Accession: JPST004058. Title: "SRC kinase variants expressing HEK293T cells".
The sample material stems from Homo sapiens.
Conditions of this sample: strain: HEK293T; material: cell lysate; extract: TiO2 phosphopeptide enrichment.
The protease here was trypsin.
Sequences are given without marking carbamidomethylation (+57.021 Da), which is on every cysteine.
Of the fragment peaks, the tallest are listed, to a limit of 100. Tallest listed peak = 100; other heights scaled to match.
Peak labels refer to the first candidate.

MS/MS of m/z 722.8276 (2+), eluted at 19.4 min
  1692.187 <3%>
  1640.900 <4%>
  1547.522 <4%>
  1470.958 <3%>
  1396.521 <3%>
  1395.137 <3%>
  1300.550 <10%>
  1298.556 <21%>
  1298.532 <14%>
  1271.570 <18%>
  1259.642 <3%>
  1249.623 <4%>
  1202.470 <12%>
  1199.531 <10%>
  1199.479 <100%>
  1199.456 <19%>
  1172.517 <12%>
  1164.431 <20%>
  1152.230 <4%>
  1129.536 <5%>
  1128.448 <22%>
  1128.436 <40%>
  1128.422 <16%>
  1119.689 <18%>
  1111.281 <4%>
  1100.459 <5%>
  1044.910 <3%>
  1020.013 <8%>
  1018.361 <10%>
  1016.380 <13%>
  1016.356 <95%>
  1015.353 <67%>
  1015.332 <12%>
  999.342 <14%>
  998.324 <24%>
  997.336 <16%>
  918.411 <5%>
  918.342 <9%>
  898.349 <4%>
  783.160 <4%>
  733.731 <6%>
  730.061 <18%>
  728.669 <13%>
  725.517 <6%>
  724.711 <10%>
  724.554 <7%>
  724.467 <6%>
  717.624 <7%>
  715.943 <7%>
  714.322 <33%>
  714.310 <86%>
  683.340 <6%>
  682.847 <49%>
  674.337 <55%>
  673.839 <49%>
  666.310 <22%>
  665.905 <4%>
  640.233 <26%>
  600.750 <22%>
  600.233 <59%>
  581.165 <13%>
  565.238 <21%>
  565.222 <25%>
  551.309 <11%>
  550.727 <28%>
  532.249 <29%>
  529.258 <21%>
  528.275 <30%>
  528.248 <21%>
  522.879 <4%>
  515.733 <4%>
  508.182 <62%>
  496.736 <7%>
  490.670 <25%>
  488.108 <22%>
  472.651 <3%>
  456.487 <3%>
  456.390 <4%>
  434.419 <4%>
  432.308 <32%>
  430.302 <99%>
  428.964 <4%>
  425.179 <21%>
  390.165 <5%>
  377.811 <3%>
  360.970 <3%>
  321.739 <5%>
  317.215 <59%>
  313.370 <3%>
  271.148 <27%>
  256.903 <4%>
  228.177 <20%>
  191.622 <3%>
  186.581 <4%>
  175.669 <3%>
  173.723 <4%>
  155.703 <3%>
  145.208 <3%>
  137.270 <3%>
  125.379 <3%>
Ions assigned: 317.215 [y_3 +AVK], 430.302 [y_4 +I], 271.148 [b_2 +NR], 528.248 [b_4 +QE], 1015.353 [b_7 +Y[+79.9663]ED], 508.182 [b_7++], 1128.436 [b_8 +I], 1199.479 [b_9 +A], 600.233 [b_9++], 1298.532 [b_10 +V], 997.336 [b_7-H2O], 998.324 [b_7-NH3], 673.839 [precursor-H3PO4++], 714.310 [precursor-NH3++], 674.337 [precursor-H3PO4++ isotope]
First choice: NRQEY[+79.9663]EDIAVK - very likely
Theoretical neutral mass: 1443.6395 Da
Mass error: +0.8 ppm
Share of listed intensity explained: 43%
Backbone bonds with an ion: 6 of 10
Neutral mass: 1443.641 Da
Order not fixed by the main ion series: N1-R2, Q3-E4, Y5-D7